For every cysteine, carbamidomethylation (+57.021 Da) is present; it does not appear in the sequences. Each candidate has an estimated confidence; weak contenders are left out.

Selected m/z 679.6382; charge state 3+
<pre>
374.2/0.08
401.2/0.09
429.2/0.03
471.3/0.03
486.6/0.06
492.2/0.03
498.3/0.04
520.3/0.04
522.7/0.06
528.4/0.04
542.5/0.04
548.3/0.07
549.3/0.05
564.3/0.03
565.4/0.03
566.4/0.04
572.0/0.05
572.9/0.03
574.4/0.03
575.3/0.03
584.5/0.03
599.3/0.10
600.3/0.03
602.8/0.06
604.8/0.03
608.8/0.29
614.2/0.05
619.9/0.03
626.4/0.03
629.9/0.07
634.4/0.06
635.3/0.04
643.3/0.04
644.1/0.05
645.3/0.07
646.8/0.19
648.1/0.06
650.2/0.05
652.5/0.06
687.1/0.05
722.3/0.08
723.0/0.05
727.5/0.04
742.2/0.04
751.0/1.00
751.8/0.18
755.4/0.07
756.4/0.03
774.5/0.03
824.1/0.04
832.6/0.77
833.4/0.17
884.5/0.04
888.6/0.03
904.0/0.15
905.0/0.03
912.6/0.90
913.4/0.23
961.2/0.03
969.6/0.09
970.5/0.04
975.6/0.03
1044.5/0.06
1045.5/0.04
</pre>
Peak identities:
* 374.2 = b3
* 528.4 = y4
* 599.3 = y5
* 600.3 = y5 isotope
* 608.8 = y16+++
* 646.8 = y17+++
* 751.0 = y14++
* 832.6 = y15++
* 884.5 = y8
* 912.6 = y16++
* 969.6 = y17++
* 1044.5 = y9
* 1045.5 = y9 isotope
Leading candidate: VNCYGANDVCEGVAIMHK
Est. probability: 99%
Modified residues: only the fixed ones
Theoretical neutral mass: 2035.8914 Da
Mass error: +0.7 ppm
Intensity explained: 56%
Cleavages seen: 8 of 17
Neutral mass: 2035.893 Da
Residues the ladder does not order: G5-V9, E11-V13, I15-K18

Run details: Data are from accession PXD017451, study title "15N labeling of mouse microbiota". Recorded for this sample: organism: Mus musculus gut microbiota; material: stool; treatment: 15N-labelled diet; mixture: labelled sample plus unlabelled day 0 reference. The enzyme used for digestion was trypsin. The instrument was LTQ Orbitrap Elite, and the fragmentation method was CID. The fragment scans are low resolution (about ±0.5 m/z).